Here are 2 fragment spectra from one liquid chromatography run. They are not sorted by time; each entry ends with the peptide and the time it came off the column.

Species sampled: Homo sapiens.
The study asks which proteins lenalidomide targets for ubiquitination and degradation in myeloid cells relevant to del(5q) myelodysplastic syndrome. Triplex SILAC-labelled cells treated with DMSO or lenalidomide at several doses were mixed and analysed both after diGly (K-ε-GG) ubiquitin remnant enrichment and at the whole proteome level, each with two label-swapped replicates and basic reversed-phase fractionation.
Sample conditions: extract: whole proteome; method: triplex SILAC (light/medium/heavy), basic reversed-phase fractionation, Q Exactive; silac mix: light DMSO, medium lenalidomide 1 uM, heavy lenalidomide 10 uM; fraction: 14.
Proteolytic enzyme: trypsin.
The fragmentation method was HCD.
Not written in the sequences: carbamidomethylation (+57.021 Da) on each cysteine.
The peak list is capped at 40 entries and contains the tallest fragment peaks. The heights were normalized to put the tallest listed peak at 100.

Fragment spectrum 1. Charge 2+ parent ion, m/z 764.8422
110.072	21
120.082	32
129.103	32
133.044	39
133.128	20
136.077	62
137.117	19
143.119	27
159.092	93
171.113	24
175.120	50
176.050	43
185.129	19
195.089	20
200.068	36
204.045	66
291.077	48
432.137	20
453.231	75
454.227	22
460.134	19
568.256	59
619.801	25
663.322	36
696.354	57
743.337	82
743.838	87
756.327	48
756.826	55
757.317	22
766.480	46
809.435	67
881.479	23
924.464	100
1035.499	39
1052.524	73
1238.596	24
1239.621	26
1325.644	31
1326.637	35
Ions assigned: 175.12 y1; 453.23 y3; 568.26 y4; 696.35 y5; 809.44 y6; 924.46 y7; 1052.52 y8; 1238.60 y9; 619.80 y9^2; 1325.64 y10; 663.32 y10^2; 204.05 b1; 291.08 b2; 454.23 y7-17^2; 1035.50 y8-17; 176.05 a1; 756.33 parent-17^2; 120.08 imm. F; 133.04 imm. C(cam); 159.09 imm. W; 756.83 parent-17^2 iso1; 1326.64 y10 iso1
Proposed peptide: [Carbamyl]-CSWQDLKDFMR
Chance of being right: 0.99
Lower-ranked matches: none
Recorded at 77.0 min

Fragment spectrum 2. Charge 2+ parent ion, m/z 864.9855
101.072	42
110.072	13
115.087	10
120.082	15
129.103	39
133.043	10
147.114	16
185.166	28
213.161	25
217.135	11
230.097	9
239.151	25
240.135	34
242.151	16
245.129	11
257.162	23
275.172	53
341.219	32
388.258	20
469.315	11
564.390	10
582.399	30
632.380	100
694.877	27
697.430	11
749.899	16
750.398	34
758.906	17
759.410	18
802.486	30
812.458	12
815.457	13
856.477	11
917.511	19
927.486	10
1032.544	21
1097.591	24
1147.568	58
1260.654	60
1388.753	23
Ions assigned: 147.11 y1; 275.17 y3; 388.26 y4; 632.38 y6; 802.49 y8; 917.51 y9; 1032.54 y10; 1147.57 y11; 1260.65 y12; 1388.75 y13; 694.88 y13^2; 758.91 y14^2; 815.46 y15^2; 213.16 b2; 341.22 b3; 469.32 b4; 582.40 b5; 697.43 b6; 812.46 b7; 927.49 b8; 1097.59 b10; 129.10 y1-18; 257.16 y3-18; 749.90 y14-18^2; 750.40 y14-17^2; 564.39 b5-18; 185.17 a2; 856.48 parent-17^2; 217.14 int(PF-28); 242.15 int(LQ); 245.13 int(PF); 101.07 imm. Q; 120.08 imm. F; 759.41 y14^2 iso1
Proposed peptide: VLQKLDDDGLPFIGAK
Chance of being right: 0.99
Lower-ranked matches: none
Recorded at 67.5 min